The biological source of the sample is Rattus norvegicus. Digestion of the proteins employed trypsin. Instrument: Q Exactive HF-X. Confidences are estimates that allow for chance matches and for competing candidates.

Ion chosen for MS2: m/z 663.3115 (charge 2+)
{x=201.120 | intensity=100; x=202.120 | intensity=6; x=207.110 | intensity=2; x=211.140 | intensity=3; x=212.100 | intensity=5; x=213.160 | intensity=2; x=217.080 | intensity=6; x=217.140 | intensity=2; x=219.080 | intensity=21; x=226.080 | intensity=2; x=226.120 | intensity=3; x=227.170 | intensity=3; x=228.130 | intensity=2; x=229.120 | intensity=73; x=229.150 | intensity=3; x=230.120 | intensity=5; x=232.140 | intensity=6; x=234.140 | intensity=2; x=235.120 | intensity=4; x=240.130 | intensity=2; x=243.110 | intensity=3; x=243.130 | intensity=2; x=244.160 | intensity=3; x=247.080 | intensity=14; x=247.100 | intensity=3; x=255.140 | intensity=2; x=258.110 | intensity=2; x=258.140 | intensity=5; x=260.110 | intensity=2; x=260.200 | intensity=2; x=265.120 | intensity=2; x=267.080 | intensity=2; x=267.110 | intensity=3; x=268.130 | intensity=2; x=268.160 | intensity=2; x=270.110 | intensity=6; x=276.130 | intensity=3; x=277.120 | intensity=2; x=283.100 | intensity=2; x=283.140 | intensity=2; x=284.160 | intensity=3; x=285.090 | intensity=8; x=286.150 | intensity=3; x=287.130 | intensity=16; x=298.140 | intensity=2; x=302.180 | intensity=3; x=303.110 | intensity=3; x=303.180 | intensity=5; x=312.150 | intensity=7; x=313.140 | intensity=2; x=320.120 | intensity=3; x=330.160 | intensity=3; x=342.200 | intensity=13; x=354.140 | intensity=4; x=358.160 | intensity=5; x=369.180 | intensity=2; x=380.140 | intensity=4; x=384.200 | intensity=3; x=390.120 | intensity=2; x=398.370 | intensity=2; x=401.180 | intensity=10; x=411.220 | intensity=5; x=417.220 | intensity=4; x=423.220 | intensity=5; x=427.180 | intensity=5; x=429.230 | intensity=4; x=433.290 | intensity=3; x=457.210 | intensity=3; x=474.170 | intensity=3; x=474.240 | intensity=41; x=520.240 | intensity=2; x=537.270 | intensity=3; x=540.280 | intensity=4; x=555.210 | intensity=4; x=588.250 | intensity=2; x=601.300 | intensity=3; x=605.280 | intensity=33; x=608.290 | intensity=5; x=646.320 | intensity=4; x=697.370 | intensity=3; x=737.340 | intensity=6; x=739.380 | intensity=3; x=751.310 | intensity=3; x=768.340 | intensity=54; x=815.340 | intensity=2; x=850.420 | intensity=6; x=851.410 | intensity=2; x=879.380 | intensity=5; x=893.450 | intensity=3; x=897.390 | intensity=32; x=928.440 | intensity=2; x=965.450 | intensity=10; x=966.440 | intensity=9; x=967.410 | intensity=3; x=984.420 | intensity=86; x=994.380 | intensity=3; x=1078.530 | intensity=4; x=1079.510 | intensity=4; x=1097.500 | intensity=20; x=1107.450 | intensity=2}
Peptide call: DLLSEYMGNAGR - confident, 99%
Modifications: none
Error: +0.2 ppm
Backbone bonds with an ion: 9 of 11
Measured neutral mass: 1324.608 Da
Fragment matches: 201.12: a2 | 217.08: internal SE | 229.12: b2 | 232.14: y2 | 243.11: internal GNA | 286.15: y3-NH3 | 303.11: internal MGN | 303.18: y3 | 342.20: b3 | 411.22: b4-H2O | 417.22: y4 | 429.23: b4 | 457.21: y5-NH3 | 474.24: y5 | 588.25: y6-NH3 | 605.28: y6 | 751.31: y7-NH3 | 768.34: y7 | 879.38: y8-H2O | 897.39: y8 | 967.41: y9-NH3 | 984.42: y9 | 1079.51: y10-H2O | 1097.50: y10